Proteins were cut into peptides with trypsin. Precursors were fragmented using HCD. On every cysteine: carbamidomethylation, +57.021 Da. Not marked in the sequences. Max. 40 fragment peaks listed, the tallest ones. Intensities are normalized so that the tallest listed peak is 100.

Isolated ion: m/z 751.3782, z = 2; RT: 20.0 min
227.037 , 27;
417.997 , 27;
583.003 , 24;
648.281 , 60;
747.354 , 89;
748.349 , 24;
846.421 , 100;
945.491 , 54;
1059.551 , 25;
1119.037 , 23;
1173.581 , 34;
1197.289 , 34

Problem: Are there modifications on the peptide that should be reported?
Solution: Modifications to report: none.

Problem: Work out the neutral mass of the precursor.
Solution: The m/z less the proton mass (1.00728), all multiplied by 2, is 1500.742 Da.

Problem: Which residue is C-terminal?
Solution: That is lysine (K).

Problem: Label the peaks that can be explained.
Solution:
y5	648.281
y6	747.354
y7	846.421
y8	945.491
y10	1173.581

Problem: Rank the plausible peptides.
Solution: ISQNNVVVNEEEK - 99%

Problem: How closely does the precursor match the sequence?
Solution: Calculation gives m/z 751.3783, hence an error of -0.1 ppm.

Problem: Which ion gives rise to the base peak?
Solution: m/z 846.421 is assigned as y7, that is, the last 7 residues (VVNEEEK), charge 1+.